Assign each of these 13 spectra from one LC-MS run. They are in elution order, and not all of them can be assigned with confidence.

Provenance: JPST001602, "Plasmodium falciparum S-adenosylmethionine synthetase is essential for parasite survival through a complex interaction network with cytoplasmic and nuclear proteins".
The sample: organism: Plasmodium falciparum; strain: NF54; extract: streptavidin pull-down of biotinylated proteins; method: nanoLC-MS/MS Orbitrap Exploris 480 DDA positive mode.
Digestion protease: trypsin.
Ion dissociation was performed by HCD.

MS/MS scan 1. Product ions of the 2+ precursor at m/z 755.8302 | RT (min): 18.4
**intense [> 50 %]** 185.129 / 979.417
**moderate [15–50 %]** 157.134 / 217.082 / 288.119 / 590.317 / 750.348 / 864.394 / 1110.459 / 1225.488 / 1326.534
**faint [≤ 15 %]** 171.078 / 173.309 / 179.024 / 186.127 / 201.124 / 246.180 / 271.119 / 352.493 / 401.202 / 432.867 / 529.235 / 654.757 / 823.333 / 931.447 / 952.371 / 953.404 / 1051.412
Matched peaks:
| m/z | ion |
|---|---|
| 246.18 | y_2 +VK |
| 590.32 | y_6 |
| 750.35 | y_7 +C(cam) |
| 864.39 | y_8 +N |
| 979.42 | y_9 +N(deam) |
| 1110.46 | y_10 +M |
| 1225.49 | y_11 +D |
| 1326.53 | y_12 +T |
| 185.13 | b_2 +IA |
| 401.20 | b_4 +TD |
| 157.13 | a_2 |
| 217.08 | internal-TD |
| 288.12 | internal-ATD |
Likeliest peptide: IATDMN(deam)NC(cam)SGAEVK
Confidence: probable
Molecular formula: C59H99N17O25S2 | Mass error: +1.3 ppm | Residues whose order the peaks leave open: I1-A2, S9-E12, V13-K14

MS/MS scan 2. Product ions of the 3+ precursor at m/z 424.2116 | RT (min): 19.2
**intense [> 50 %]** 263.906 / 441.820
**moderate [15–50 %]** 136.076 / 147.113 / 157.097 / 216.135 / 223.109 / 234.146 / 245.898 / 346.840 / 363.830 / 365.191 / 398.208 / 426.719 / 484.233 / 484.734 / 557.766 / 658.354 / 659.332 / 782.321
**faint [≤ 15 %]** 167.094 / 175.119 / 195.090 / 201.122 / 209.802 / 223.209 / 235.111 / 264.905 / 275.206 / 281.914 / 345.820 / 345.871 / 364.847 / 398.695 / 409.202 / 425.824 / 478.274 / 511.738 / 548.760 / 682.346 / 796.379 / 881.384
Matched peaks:
| m/z | ion |
|---|---|
| 147.11 | y_1 +K |
| 234.15 | y_2 +S |
| 658.35 | y_7 |
| 398.21 | y_8^2+ +H |
| 426.72 | y_9^2+ +G |
| 484.23 | y_10^2+ +D |
| 557.77 | y_11^2+ +F |
| 157.10 | b_2 +GV |
| 216.14 | y_2-H2O |
| 548.76 | y_11-H2O^2+ |
| 484.73 | y_10^2+ iso1 |
Likeliest peptide: GVFDGHGGPNVSK
Confidence: confident
Molecular formula: C55H83N17O18 | Mass error: +2.2 ppm | Residues whose order the peaks leave open: G1-V2, G7-V11

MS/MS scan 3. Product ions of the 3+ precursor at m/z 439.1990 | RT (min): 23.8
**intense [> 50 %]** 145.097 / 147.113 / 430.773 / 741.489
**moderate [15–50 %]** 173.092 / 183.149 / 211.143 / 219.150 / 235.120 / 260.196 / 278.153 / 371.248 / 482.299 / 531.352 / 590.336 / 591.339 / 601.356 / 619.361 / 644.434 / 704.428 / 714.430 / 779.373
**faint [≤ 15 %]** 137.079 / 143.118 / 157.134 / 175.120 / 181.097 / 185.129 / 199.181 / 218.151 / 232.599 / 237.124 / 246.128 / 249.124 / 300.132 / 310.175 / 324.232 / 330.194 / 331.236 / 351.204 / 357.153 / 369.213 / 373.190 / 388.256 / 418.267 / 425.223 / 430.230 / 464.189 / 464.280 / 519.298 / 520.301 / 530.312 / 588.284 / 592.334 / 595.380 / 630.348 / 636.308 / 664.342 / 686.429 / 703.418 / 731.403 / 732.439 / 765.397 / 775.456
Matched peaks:
| m/z | ion |
|---|---|
| 147.11 | y_1 +K |
| 278.15 | y_2 +M |
| 425.22 | y_3 +F |
| 588.28 | y_4 +Y |
| 464.19 | b_5 |
| 232.60 | b_5^2+ |
Likeliest peptide: PGHGDYTYFMK
Confidence: likely

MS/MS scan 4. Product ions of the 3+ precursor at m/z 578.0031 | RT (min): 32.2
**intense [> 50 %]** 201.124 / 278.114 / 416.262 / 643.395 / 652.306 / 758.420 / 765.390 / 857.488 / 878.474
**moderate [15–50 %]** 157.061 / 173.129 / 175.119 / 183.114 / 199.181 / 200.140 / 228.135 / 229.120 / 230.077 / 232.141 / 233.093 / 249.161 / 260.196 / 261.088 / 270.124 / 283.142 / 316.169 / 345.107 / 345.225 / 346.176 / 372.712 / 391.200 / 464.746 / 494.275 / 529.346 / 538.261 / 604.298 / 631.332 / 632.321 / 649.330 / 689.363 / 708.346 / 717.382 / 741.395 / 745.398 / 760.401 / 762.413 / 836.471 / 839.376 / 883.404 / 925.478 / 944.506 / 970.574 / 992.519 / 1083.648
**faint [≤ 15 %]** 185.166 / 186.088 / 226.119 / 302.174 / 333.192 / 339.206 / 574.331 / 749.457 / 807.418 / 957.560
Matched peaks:
| m/z | ion |
|---|---|
| 175.12 | y_1 +R |
| 232.14 | y_2 +G |
| 345.23 | y_3 +I |
| 416.26 | y_4 +A |
| 529.35 | y_5 +L |
| 643.40 | y_6 +N |
| 758.42 | y_7 +N(deam) |
| 857.49 | y_8 +V |
| 970.57 | y_9 +L |
| 1083.65 | y_10 +L |
| 186.09 | b_2 +QG |
| 649.33 | b_6 |
| 762.41 | b_7 +L |
| 741.40 | y_7-NH3 |
| 494.28 | b_5-H2O |
| 631.33 | b_6-H2O |
| 632.32 | b_6-NH3 |
| 316.17 | b_6-H2O^2+ |
| 745.40 | b_7-NH3 |
| 372.71 | b_7-H2O^2+ |
| 957.56 | b_9-NH3 |
Likeliest peptide: QGVVQHLLVN(deam)NLAIGR
Confidence: confident
Molecular formula: C76H130N24O22 | Mass error: +4.8 ppm | Residues whose order the peaks leave open: Q1-G2, V3-H6

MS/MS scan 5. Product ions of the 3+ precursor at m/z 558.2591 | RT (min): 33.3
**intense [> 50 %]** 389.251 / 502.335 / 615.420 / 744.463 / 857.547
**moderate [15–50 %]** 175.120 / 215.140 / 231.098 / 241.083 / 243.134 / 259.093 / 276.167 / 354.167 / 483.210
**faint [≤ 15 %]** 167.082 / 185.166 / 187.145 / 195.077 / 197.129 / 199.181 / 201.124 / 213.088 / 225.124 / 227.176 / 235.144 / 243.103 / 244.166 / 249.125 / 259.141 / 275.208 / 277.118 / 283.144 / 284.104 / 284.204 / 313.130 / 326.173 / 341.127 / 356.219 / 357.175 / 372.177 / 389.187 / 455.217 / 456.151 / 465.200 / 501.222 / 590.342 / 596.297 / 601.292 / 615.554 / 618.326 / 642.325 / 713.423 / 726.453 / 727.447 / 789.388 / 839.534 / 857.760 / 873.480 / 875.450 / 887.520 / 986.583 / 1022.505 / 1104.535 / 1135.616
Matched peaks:
| m/z | ion |
|---|---|
| 275.21 | y_2 +KK |
| 642.33 | y_5 +DDH |
| 789.39 | y_6 +F |
| 1104.54 | y_9 +DSI |
| 284.10 | b_2 +WN(-nh3) |
| 341.13 | b_3 +G |
| 456.15 | b_4 +D |
| 313.13 | a_3 |
Likeliest peptide: WN(-nh3)GDIDSIFDDHKK
Confidence: unlikely

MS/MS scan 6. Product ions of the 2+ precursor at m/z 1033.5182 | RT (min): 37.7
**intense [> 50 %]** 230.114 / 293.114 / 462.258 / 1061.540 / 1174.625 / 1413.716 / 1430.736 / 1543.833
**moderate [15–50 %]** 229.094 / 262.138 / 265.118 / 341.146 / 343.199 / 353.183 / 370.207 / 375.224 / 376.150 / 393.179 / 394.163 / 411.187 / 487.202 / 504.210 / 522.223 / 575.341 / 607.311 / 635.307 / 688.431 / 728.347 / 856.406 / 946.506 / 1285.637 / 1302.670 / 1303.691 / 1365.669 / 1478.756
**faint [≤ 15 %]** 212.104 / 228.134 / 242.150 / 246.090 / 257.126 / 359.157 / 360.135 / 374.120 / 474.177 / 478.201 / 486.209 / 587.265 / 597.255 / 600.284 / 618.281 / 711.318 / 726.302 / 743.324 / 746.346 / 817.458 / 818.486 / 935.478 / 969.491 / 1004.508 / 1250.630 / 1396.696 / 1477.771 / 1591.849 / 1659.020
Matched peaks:
| m/z | ion |
|---|---|
| 262.14 | y_2 +DK |
| 375.22 | y_3 +I |
| 462.26 | y_4 +S |
| 575.34 | y_5 +I |
| 688.43 | y_6 +I |
| 817.46 | y_7 +E |
| 946.51 | y_8 +E |
| 1061.54 | y_9 +D |
| 1174.63 | y_10 +I |
| 1302.67 | y_11 +Q |
| 1430.74 | y_12 +Q |
| 1543.83 | y_13 +I |
| 293.11 | b_2 +YE |
| 394.16 | b_3 +T |
| 522.22 | b_4 +Q |
| 635.31 | b_5 +I |
| 1004.51 | b_8 +QQI |
| 1285.64 | y_11-NH3 |
| 1413.72 | y_12-NH3 |
| 376.15 | b_3-H2O |
| 504.21 | b_4-H2O |
| 618.28 | b_5-NH3 |
| 746.35 | b_6-NH3 |
| 265.12 | a_2 |
| 607.31 | a_5 |
| 212.10 | internal-TQ-H2O |
| 230.11 | internal-TQ |
| 242.15 | internal-QI |
| 257.13 | internal-QQ |
| 341.15 | internal-ETQ-H2O |
| 343.20 | internal-TQI |
| 359.16 | internal-ETQ |
| 370.21 | internal-QIQ |
| 374.12 | internal-DEE |
| 487.20 | internal-IDEE |
Likeliest peptide: YETQIQQIDEEIISIDK isolated at M+1
Confidence: probable
Molecular formula: C90H145N21O34 | Residues whose order the peaks leave open: Y1-E2, D16-K17

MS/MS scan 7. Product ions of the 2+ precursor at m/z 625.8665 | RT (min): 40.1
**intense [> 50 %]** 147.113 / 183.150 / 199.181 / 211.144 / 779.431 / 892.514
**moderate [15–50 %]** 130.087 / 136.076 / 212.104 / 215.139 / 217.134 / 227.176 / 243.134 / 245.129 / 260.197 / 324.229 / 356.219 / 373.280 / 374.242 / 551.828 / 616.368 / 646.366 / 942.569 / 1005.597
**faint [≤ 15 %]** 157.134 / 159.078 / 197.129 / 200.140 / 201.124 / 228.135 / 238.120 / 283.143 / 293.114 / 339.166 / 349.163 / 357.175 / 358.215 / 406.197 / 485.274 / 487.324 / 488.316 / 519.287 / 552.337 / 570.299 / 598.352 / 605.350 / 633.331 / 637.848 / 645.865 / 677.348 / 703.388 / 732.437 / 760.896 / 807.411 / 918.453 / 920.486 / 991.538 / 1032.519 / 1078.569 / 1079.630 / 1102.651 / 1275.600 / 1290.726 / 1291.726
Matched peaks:
| m/z | ion |
|---|---|
| 147.11 | y_1 +K |
| 260.20 | y_2 +L |
| 374.24 | y_3 +N |
| 487.32 | y_4 +I |
| 616.37 | y_5 +E |
| 779.43 | y_6 +Y |
| 892.51 | y_7 +L |
| 1005.60 | y_8 +L |
| 1102.65 | y_9 +P |
| 551.83 | y_9^2+ |
| 245.13 | b_2 +FP |
| 358.22 | b_3 +L |
| 130.09 | y_1-NH3 |
| 598.35 | y_5-H2O |
| 217.13 | a_2 |
| 324.23 | internal-PLL |
| 339.17 | internal-EIN-H2O |
| 357.18 | internal-EIN |
| 406.20 | internal-LYE |
| 136.08 | Y immonium |
Likeliest peptide: FPLLYEINLK isolated at M+1
Confidence: confident
Molecular formula: C62H96N12O15 | Residues whose order the peaks leave open: none

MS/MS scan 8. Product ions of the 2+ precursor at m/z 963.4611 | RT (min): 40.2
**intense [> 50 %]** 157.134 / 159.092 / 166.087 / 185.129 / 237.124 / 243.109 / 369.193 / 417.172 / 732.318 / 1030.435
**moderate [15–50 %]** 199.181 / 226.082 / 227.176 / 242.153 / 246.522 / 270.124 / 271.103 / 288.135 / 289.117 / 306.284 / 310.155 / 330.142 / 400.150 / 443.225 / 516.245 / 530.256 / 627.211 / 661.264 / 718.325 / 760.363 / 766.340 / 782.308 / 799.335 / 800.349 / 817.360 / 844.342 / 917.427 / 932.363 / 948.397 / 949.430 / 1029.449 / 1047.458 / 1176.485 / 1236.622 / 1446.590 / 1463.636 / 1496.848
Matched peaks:
| m/z | ion |
|---|---|
| 166.09 | y_1 +F |
| 237.12 | y_2 +A |
| 288.14 | b_2 +WT |
| 817.36 | b_7 |
| 948.40 | b_8 +M |
| 1047.46 | b_9 +V |
| 1463.64 | b_13 |
| 270.12 | b_2-H2O |
| 369.19 | b_3-H2O |
| 799.34 | b_7-H2O |
| 1029.45 | b_9-H2O |
| 1030.44 | b_9-NH3 |
| 1446.59 | b_13-NH3 |
| 271.10 | internal-SSN-H2O |
| 289.12 | internal-SSN |
| 330.14 | internal-SNQ |
| 417.17 | internal-SSNQ |
| 443.23 | internal-SNQI |
| 159.09 | W immonium |
Likeliest peptide: WTVDNNSMVSSNQIIAF
Confidence: probable
Molecular formula: C84H128N22O28S | Mass error: +4.5 ppm | Residues whose order the peaks leave open: W1-T2, V3-S7, S10-Q13

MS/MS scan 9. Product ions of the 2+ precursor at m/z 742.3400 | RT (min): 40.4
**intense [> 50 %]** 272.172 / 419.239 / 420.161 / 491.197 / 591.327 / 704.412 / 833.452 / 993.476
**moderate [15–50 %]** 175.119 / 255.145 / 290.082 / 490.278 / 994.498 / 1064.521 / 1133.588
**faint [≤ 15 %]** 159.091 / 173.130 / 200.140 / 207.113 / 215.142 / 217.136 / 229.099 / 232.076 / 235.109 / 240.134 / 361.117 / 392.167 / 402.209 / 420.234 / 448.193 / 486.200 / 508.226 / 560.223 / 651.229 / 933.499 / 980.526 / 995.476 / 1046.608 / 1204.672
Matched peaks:
| m/z | ion |
|---|---|
| 175.12 | y_1 +R |
| 272.17 | y_2 +P |
| 419.24 | y_3 +F |
| 490.28 | y_4 +A |
| 591.33 | y_5 +T |
| 704.41 | y_6 +L |
| 833.45 | y_7 +E |
| 993.48 | y_8 +C(cam) |
| 1064.52 | y_9 +A |
| 420.16 | b_3 +C(pyrocam)IY |
| 491.20 | b_4 +A |
| 651.23 | b_5 +C(cam) |
| 255.15 | y_2-NH3 |
| 402.21 | y_3-NH3 |
| 229.10 | a_2 |
| 392.17 | a_3 |
| 207.11 | internal-YA-CO |
| 215.14 | internal-LT |
| 232.08 | internal-AC(cam) |
| 235.11 | internal-YA |
| 290.08 | internal-C(cam)E |
| 361.12 | internal-AC(cam)E |
| 508.23 | internal-IYAC(cam) |
Likeliest peptide: C(pyrocam)IYAC(cam)ELTAFPR
Confidence: likely

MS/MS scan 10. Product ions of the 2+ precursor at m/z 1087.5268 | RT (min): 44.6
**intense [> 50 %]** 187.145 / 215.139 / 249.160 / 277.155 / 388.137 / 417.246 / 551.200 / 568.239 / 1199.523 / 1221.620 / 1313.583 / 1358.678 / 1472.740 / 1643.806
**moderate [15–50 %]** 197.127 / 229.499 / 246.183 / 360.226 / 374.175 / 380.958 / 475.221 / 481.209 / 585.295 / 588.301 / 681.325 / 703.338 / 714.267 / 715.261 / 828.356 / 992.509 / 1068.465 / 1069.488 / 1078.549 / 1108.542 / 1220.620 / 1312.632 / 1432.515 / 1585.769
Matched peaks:
| m/z | ion |
|---|---|
| 481.21 | y_4 |
| 568.24 | y_5 +S |
| 681.33 | y_6 +I |
| 1199.52 | y_10 |
| 277.16 | b_2 +YL |
| 249.16 | a_2 |
Likeliest peptide: YLLDGADLLMC(cam)NLISSC(cam)SK isolated at M+1
Confidence: probable
Molecular formula: C92H153N23O31S3 | Residues whose order the peaks leave open: Y1-L2, L3-L9, M10-L13, S16-K19

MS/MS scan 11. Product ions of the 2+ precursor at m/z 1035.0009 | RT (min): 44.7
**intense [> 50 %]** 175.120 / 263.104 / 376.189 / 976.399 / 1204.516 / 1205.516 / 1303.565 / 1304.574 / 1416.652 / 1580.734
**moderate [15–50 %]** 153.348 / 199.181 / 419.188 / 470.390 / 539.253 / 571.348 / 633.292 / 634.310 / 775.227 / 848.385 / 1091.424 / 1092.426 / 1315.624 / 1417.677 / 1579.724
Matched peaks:
| m/z | ion |
|---|---|
| 175.12 | y_1 +R |
| 419.19 | y_3 +ED |
| 976.40 | y_8 |
| 1091.42 | y_9 +D |
| 1204.52 | y_10 +I |
| 1303.57 | y_11 +V |
| 1416.65 | y_12 +L |
| 1579.72 | y_13 +Y |
| 263.10 | b_2 +FD |
| 376.19 | b_3 +L |
| 1092.43 | y_9 iso1 |
| 1205.52 | y_10 iso1 |
| 1304.57 | y_11 iso1 |
| 1580.73 | y_13 iso1 |
Likeliest peptide: FDLIYLVIDQANEDEDR isolated at M+1
Confidence: confident
Molecular formula: C91H138N22O33 | Residues whose order the peaks leave open: F1-D2, Q10-D14, E15-D16

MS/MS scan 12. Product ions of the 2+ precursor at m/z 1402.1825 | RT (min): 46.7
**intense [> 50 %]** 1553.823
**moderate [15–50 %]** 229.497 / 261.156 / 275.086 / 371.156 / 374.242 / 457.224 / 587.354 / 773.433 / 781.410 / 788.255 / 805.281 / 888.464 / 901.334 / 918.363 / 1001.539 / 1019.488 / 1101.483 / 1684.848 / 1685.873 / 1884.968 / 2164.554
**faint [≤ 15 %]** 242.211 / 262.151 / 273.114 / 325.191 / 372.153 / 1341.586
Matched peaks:
| m/z | ion |
|---|---|
| 261.16 | y_2 +NK |
| 374.24 | y_3 +I |
| 587.35 | y_5 +NV |
| 773.43 | y_6 +W |
| 888.46 | y_7 +D |
| 1001.54 | y_8 +I |
| 1553.82 | y_13 |
| 1684.85 | y_14 +M |
| 1884.97 | y_16 +SL |
| 805.28 | b_7 |
| 918.36 | b_8 +I |
| 788.26 | b_7-NH3 |
| 901.33 | b_8-NH3 |
Likeliest peptide: NTGEC(cam)NEISLMPINDLIDWNVINK isolated at M+1
Confidence: probable
Molecular formula: C120H192N32O41S2 | Residues whose order the peaks leave open: N1-E7, S9-L10, P12-L16, N20-V21, N23-K24

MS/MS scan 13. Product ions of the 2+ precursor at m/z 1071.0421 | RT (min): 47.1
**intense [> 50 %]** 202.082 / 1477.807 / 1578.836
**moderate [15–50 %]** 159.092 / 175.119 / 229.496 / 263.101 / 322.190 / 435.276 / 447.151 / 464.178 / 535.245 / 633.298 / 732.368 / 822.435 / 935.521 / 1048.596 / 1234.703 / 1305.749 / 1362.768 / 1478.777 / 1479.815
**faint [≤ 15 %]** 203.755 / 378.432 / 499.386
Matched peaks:
| m/z | ion |
|---|---|
| 175.12 | y_1 +R |
| 322.19 | y_2 +F |
| 435.28 | y_3 +L |
| 822.44 | y_6 +C(cam)NI |
| 935.52 | y_7 +L |
| 1048.60 | y_8 +L |
| 1234.70 | y_10 +SV |
| 1305.75 | y_11 +A |
| 1362.77 | y_12 +G |
| 1477.81 | y_13 +N(deam) |
| 1578.84 | y_14 +T |
| 202.08 | b_2 +SN |
| 464.18 | b_4 +FD |
| 447.15 | b_4-NH3 |
Likeliest peptide: SNFDVTN(deam)GASVLLC(cam)NILFR
Confidence: probable
Molecular formula: C94H149N25O30S | Mass error: +3.4 ppm | Residues whose order the peaks leave open: S1-N2, F3-D4, S10-V11, C14-I16